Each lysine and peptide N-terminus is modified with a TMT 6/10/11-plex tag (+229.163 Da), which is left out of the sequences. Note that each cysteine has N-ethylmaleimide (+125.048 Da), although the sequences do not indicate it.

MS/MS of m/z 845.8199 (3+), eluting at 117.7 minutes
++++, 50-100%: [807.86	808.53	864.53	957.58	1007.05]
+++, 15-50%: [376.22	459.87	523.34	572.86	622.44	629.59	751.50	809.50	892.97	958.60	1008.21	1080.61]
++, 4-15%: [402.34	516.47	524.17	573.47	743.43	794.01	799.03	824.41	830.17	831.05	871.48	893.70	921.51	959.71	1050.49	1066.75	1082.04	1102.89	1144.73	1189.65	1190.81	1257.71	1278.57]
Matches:
- TKDDIIICEIGEVFK (99%)
Modifications: only the fixed ones | Monoisotopic mass: 2534.4274 Da | Precursor error: +4.1 ppm | Backbone bonds with an ion: 12 of 14 | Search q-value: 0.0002 | Protein: Sorting and assembly machinery component 50 homolog (Samm50, Q8BGH2) | Protein positions: 58-72 | Protein's organism: Mus musculus | Order not shown by the fragments: T1-D3
Identified fragments: 376.22 [y1]; 523.34 [y2]; 622.44 [y3]; 751.50 [y4]; 808.53 [y5]; 921.51 [y6]; 1050.49 [y7]; 1278.57 [y8]; 402.34 [b3++]; 459.87 [b4++]; 516.47 [b5++]; 1144.73 [b6]; 572.86 [b6++]; 1257.71 [b7]; 629.59 [b7++]; 743.43 [b8++]; 807.86 [b9++]; 864.53 [b10++]; 892.97 [b11++]; 957.58 [b12++]; 1007.05 [b13++]; 1080.61 [b14++]; 799.03 [b9-H2O++]; 524.17 [y2 M+1]

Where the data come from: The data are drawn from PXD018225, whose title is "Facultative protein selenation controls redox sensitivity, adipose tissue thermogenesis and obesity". Taxon: Mus musculus. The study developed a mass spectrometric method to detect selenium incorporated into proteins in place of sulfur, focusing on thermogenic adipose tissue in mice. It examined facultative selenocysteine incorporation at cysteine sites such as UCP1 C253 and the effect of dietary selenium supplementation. The peptides come from proteins digested with trypsin. Tandem mass spectra were obtained on LTQ Orbitrap Velos by means of CID fragmentation. Fragment masses are of low resolution, good to about 0.5 m/z.